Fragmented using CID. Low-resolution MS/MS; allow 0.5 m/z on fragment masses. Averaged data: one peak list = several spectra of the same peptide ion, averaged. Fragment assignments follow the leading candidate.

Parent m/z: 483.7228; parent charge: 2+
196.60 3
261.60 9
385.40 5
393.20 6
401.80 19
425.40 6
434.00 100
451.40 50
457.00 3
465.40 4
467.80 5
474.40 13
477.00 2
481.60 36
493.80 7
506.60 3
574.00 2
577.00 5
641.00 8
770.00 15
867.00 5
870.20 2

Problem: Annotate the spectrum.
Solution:
493.80 y4
641.00 y5
770.00 y6
385.40 y6^2+
867.00 y7
434.00 y7^2+
574.00 b5
477.00 y4-NH3
474.40 precursor-H2O^2+

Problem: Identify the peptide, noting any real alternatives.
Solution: VPEM[Oxidation]TMSR
Confidence in the match: 0.98

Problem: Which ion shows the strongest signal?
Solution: m/z 434.00 = y7^2+; the last 7 residues (PEMTMSR), charge 2+.

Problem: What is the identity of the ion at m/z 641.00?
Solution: The signal at m/z 641.00 corresponds to y5, namely the last 5 residues (MTMSR), charge 1+.

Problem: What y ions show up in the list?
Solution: y4, y5, y6 and y7.

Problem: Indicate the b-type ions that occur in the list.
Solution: b5.